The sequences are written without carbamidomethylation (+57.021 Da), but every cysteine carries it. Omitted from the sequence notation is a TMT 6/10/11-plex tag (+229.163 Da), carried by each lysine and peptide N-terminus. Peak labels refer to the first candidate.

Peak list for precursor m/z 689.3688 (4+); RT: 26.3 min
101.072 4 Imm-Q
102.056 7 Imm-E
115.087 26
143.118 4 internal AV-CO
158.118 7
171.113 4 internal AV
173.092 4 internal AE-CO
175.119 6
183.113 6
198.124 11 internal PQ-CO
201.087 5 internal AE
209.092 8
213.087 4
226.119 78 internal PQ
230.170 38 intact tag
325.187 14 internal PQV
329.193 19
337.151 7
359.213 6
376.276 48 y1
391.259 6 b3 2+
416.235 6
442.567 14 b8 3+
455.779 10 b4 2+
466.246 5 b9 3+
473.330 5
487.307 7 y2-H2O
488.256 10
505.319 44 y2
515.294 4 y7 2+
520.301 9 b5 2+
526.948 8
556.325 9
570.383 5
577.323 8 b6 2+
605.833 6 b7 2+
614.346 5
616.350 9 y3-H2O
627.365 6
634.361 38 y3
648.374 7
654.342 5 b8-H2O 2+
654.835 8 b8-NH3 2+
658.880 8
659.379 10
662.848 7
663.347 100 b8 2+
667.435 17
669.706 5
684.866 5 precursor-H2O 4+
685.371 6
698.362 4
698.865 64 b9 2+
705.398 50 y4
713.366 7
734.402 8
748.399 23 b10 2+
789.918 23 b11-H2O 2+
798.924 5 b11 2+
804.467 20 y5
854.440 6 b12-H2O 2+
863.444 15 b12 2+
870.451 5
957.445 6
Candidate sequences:
  KGHEENGDAVTEPQVAEEK, probability 0.99
Modified residues: only the fixed ones; Formula: C109[13C]12H195N28[15N]3O41; Share of listed intensity explained: 75%; Source protein: ATP-binding cassette sub-family F member 2 (Abcf2, Q99LE6); Location: 25-43; Observed mass: 2753.446 Da; Residues whose order the peaks leave open: K1-H3, P13-Q14

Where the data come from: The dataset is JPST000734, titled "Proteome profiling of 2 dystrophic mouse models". Sample species: Mus musculus. The peptides result from digestion with trypsin. Instrument and fragmentation method: Q Exactive, HCD.